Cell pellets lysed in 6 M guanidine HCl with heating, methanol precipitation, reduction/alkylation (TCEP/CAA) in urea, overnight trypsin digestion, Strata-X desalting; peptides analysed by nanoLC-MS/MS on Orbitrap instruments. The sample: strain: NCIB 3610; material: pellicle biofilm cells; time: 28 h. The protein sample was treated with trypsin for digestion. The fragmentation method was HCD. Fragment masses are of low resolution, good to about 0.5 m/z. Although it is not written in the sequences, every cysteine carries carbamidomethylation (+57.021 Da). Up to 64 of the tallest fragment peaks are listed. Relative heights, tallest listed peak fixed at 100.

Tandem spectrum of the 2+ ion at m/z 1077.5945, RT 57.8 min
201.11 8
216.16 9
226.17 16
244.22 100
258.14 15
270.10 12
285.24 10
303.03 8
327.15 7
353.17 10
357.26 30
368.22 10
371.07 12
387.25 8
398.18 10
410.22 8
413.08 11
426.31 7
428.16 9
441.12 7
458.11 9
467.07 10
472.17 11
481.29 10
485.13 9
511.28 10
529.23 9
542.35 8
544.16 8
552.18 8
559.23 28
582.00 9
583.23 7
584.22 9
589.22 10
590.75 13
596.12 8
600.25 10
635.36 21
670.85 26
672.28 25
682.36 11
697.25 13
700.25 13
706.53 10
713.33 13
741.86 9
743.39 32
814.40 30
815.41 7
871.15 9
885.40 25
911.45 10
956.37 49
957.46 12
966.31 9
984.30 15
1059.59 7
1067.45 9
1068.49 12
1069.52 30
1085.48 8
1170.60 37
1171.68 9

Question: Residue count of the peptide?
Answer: 24 residues long.

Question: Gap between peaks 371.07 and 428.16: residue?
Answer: Observed difference: 57.09. Matching residue: glycine (G). Residue mass: 57.02.

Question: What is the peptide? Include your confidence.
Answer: IGVTGGSQGGGLTIAAAALSDIPK
Match confidence: confident

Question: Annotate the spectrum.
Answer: y2 244.22 | y3 357.26 | y4 472.17 | y5 559.23 | y6 672.28 | y7 743.39 | y9 885.40 | y10 956.37 | y11 1069.52 | y12 1170.60 | y14(2+) 670.85 | b3 270.10 | b4 371.07 | b5 428.16 | b6 485.13 | b8 700.25 | b12 984.30 | b13 1085.48 | y2-18 226.17 | y5-17 542.35 | b4-18 353.17 | b5-18 410.22 | b8-18 682.36 | b13-18 1067.45 | a7 544.16 | y8 or b10 814.40 | y10 isotope 957.46 | y12 isotope 1171.68

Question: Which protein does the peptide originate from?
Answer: Cephalosporin-C deacetylase (cah, P94388), residues 175 to 198.

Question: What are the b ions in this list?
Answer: b3, b4, b5, b6, b8, b12 and b13.